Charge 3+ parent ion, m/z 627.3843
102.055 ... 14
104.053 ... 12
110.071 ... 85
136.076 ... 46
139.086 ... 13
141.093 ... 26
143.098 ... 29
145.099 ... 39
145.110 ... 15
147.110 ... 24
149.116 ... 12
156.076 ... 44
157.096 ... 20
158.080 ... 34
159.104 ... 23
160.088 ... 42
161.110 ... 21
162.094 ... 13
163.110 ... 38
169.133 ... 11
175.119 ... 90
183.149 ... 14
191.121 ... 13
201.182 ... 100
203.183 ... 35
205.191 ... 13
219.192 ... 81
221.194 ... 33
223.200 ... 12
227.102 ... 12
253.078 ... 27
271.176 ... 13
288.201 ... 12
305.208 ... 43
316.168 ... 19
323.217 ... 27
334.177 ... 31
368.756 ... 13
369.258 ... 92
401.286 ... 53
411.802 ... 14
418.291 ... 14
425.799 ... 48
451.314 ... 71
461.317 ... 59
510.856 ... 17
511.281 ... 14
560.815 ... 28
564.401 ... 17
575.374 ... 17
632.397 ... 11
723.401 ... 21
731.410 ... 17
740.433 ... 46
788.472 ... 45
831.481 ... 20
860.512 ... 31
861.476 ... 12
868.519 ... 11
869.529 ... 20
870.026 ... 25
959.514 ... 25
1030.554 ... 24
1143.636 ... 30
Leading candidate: (itraq8)-K(itraq8)LAVENTDLLR
Confidence: secure
Molecular formula: C69[13C]14H146N22[15N]2O24; Monoisotopic mass: 1879.1352 Da; Share of listed intensity explained: 32%; Bonds covered: 9 of 10
Assigned peaks:
m/z 102.055: imm E
m/z 175.119: y1
m/z 271.176: y2-NH3
m/z 288.201: y2
m/z 369.258: b1++
m/z 401.286: y3
m/z 425.799: b2++
m/z 461.317: b3++
m/z 510.856: b4++
m/z 575.374: b5++
m/z 632.397: b6++
m/z 731.410: y6
m/z 740.433: b8++
m/z 788.472: b9-NH3++
m/z 959.514: y8
m/z 1030.554: y9
m/z 1143.636: y10

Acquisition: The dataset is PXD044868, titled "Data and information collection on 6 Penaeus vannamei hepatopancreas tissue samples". The sample is from Penaeus vannamei. Recorded for this sample: material: hepatopancreas; treatment: white spot syndrome virus infection; time: 12 h post infection. Proteins were proteolysed with trypsin. These spectra were measured on Q Exactive HF.